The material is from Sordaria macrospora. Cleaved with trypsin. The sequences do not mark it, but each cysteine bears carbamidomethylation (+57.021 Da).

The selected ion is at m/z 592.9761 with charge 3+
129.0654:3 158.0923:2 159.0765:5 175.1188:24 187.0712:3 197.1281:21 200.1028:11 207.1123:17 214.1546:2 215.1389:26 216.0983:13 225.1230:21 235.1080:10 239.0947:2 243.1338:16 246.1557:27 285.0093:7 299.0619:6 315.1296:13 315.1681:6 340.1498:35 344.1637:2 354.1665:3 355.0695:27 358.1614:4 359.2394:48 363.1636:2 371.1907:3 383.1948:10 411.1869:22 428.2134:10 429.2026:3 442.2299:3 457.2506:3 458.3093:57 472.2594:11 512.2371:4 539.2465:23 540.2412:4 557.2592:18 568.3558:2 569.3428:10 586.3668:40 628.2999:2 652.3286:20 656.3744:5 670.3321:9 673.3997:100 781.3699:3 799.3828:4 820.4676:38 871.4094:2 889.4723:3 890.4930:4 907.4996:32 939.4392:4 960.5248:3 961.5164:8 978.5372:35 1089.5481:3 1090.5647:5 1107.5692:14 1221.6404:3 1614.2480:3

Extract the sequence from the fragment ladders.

Precursor at m/z 592.9761 and 3+, hence neutral mass 1775.906 Da.

From the C-terminus, the y series, with water plus one proton (19.018) as its origin:
y1 175.1188: +156.1010 = R
y2 246.1557: +71.0369 = A
y3 359.2394: +113.0837 = L/I
y4 458.3093: +99.0699 = V
y5 586.3668: +128.0575 = Q
y6 673.3997: +87.0329 = S
y7 820.4676: +147.0679 = F
y8 907.4996: +87.0320 = S
y9 978.5372: +71.0376 = A
y10 1107.5692: +129.0320 = E
What is left from the last y ion to MH+: 669.34 = an unresolved gap

b series, read from the N-terminus, beginning at a proton (1.007):
b2 243.1338: +242.1265 = perhaps E + L/I, or K + N (order unknown)
b3 358.1614: +115.0276 = D
b4 429.2026: +71.0412 = A
b5 557.2592: +128.0566 = Q
b7 799.3828: +242.1236 = perhaps E + L/I, or K + N (order unknown)

From b 557.2592, y 1107.5692 and the neutral mass: 113.09 = L/I

Combined: <gap 242.1265>DAQLEASFSQVLAR. These steps give only the mass of each gap. L is written for L/I.

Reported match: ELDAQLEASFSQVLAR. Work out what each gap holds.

EL accounts for the 242.1265 gap (calc. 242.127).
Total: 1775.905 Da calculated, 1775.906 Da from the precursor.

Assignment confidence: near certain
Assigned peaks: 175.1188 y(1) | 246.1557 y(2) | 359.2394 y(3) | 458.3093 y(4) | 586.3668 y(5) | 673.3997 y(6) | 820.4676 y(7) | 907.4996 y(8) | 978.5372 y(9) | 1107.5692 y(10) | 243.1338 b(2) | 358.1614 b(3) | 429.2026 b(4) | 557.2592 b(5) | 799.3828 b(7) | 158.0923 y(1)-NH3 | 569.3428 y(5)-NH3 | 656.3744 y(6)-NH3 | 960.5248 y(9)-H2O | 961.5164 y(9)-NH3 | 225.1230 b(2)-H2O | 340.1498 b(3)-H2O | 411.1869 b(4)-H2O | 539.2465 b(5)-H2O | 652.3286 b(6)-H2O | 781.3699 b(7)-H2O | 939.4392 b(9)-H2O | 215.1389 a(2) | 159.0765 internal AS | 187.0712 internal DA | 200.1028 internal AQ | 207.1123 internal SF-CO | 216.0983 internal SQ | 235.1080 internal SF | 315.1296 internal DAQ | 315.1681 internal SQV | 363.1636 internal FSQ | 371.1907 internal QLE | 428.2134 internal LDAQ | 442.2299 internal AQLE